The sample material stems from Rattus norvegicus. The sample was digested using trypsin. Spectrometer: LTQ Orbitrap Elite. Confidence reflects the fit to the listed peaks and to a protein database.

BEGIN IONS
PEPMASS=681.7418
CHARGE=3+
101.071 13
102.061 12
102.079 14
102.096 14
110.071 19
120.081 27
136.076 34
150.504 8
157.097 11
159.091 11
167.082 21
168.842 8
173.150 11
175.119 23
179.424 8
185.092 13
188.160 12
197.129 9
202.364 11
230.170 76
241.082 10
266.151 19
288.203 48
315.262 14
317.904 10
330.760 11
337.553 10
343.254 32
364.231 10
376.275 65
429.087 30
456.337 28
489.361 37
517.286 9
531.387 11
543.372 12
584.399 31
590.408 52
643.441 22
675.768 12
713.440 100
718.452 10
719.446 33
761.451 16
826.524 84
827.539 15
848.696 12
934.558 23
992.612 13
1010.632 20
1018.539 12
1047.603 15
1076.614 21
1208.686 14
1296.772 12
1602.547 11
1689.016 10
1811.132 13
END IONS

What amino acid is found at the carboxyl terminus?
Lysine, K.

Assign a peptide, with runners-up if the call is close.
* [+229.1629]-ILQELPSVSQETLK[+229.1629] (near certain)

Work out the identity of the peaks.
- y1, 376.28
- y2, 489.36
- y3, 590.41
- y4, 719.45
- b1, 343.25
- b2, 456.34
- b3, 584.40
- b4, 713.44
- b5, 826.52
- a1, 315.26
- internal PS-28, 157.10
- internal PS-18, 167.08
- internal PS, 185.09
- Imm-Q, 101.07
- intact tag, 230.17

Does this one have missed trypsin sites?
Missed sites: 0.

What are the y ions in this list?
y1, y2, y3 and y4.